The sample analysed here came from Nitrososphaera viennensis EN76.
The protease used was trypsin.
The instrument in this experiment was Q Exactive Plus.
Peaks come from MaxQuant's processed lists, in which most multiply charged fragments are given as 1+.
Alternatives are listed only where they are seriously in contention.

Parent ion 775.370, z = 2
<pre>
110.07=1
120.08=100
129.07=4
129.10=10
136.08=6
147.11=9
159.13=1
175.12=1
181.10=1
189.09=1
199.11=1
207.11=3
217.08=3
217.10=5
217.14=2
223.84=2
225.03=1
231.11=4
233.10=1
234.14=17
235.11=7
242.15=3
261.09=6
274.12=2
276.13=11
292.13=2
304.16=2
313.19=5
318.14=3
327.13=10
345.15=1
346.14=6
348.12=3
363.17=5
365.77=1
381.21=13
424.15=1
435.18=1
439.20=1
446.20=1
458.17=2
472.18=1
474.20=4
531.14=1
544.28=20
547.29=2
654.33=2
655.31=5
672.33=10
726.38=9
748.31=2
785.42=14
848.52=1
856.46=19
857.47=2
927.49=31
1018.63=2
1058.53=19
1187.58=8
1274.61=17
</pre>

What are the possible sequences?
GAFSEMAALQYFSK, very strong, 99%

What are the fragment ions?
120.08 (immonium F), 927.49 (y8+), 544.28 (y4+), 1058.53 (y9+), 856.46 (y7+), 234.14 (y2+), 1274.61 (y11+), 785.42 (y6+), 381.21 (y3+), 276.13 (b3+), 672.33 (y5+), 129.10 (y1-H2O+), 147.11 (y1+), 1187.58 (y10+), 235.11 (internal-FS), 261.09 (internal-EM), 136.08 (immonium Y), 655.31 (y5-NH3+), 363.17 (b4+), 217.10 (internal-FS-H2O), 313.19 (internal-ALQ), 474.20 (b5-H2O+), 129.07 (b2+), 348.12 (internal-SEM), 207.11 (internal-FS-CO), 242.15 (internal-LQ), 217.08 (internal-SE), 654.33 (y5-H2O+), 274.12 (internal-MAA), 292.13 (internal-QY), 233.10 (internal-EM-CO), 189.09 (internal-SE-CO), 345.15 (b4-H2O+), 439.20 (internal-QYF)

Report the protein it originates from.
prephenate dehydratase (pheA, A0A060HN54), residues 14 to 27.

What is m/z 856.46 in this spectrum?
Ion: y7+. m/z: 856.46. Corresponds to the last 7 residues (ALQYFSK), charge 1+.